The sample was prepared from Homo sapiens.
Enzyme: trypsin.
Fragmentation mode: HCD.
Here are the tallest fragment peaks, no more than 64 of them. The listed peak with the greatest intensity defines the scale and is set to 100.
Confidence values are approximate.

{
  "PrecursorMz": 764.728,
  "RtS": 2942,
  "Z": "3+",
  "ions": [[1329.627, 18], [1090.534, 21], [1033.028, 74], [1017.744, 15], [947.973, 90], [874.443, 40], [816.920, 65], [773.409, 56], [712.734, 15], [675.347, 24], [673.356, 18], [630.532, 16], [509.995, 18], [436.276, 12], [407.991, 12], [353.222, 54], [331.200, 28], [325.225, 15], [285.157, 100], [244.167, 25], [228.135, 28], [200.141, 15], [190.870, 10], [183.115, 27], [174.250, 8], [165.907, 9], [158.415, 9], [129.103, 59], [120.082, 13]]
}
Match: LNGLFDSPVKEYQQNIDSPK - 99%
PTMs: none | Chemical formula: C102H158N26O34 | Calculated monoisotopic mass: 2291.1434 Da | Backbone bonds with an ion: 10 of 19 | Taxon: Homo sapiens | Observed mass: 2291.162 Da | Order taken from the database: L1-N2, P8-V9, K10-Q14, N15-D17, P19-K20
What each peak is: y2+ 244.17, y3+ 331.20, y6+ 673.36, y11++ 675.35, y13++ 773.41, y14++ 816.92, y15++ 874.44, y16++ 947.97, y18++ 1033.03, b2+ 228.14, b3+ 285.16, y1-H2O+ 129.10, a2+ 200.14, internal PVK 325.23, F immonium 120.08